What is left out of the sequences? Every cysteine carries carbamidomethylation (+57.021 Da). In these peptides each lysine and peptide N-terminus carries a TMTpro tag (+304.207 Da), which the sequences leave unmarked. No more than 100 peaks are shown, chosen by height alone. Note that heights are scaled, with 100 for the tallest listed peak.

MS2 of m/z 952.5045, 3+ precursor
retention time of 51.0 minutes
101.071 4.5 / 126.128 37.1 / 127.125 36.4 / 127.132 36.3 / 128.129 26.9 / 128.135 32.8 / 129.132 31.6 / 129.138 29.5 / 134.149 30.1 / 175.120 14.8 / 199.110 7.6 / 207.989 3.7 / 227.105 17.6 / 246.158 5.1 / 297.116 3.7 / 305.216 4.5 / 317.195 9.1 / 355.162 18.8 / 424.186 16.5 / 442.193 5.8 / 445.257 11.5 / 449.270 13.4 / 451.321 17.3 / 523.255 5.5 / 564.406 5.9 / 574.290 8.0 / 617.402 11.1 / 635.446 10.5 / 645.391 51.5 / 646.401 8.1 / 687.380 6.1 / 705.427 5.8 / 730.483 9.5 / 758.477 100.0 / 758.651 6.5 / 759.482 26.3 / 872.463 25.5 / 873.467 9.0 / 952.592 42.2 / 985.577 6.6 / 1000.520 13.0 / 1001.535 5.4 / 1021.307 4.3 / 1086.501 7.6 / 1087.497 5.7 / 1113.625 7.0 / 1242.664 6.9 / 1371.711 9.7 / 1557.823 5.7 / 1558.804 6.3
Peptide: GSPVLPEQSVSVEELQGQLEQAAR
Confidence in the match: highly likely
Competing matches: n/a
Monoisotopic mass: 2854.4997 Da | Error: -2.8 ppm | Matched intensity: 79% | Bond coverage: 13 of 23 | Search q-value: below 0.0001 | Taxon: Mus musculus | Measured neutral mass: 2854.492 Da
Ions assigned: 101.071 (Imm-Q), 126.128 (tag reporter), 127.125 (tag reporter), 127.132 (tag reporter), 128.129 (tag reporter), 128.135 (tag reporter), 129.132 (tag reporter), 129.138 (tag reporter), 134.149 (tag reporter), 175.120 (y1), 199.110 (int PE-28), 227.105 (int PE), 246.158 (y2), 305.216 (cleaved tag), 317.195 (y3), 355.162 (int PEQ), 442.193 (int PEQS), 445.257 (y4), 449.270 (b2), 574.290 (y5), 617.402 (a4), 645.391 (b4), 687.380 (y6), 730.483 (a5), 758.477 (b5), 759.482 (b5 isotope), 872.463 (y8), 873.467 (y8 isotope), 1000.520 (y9), 1242.664 (y11), 1371.711 (y12)

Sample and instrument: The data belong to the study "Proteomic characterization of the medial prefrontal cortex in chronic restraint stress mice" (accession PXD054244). Sampled organism(s): Mus musculus. Experimental condition: material: medial prefrontal cortex. For digestion, trypsin was used. Instrument: Orbitrap Fusion Lumos.